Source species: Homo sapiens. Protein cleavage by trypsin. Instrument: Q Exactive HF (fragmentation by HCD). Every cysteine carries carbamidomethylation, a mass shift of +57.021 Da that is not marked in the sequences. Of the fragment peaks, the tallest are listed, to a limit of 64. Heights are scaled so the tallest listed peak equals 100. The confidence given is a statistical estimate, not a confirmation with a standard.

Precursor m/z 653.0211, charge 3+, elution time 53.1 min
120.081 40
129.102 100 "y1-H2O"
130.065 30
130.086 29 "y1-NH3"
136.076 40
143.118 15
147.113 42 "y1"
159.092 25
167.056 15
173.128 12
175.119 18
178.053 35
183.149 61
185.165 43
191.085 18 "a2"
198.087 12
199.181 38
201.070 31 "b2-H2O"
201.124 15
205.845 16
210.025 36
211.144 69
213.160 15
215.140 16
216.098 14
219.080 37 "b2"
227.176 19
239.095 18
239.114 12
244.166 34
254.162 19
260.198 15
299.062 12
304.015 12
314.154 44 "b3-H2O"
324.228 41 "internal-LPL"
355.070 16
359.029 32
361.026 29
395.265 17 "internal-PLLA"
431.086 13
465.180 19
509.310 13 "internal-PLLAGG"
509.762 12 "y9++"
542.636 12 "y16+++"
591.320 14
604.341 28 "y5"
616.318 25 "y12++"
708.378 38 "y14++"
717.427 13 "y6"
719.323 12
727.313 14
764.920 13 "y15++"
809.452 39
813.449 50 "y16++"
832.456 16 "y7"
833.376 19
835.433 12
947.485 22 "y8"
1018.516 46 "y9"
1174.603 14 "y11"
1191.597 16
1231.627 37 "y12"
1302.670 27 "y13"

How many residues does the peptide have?
The peptide has 19 residues.

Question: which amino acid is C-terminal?
That is lysine (K).

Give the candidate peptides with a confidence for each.
MSLPLLAGGVADDINTNKK
Reliability: near certain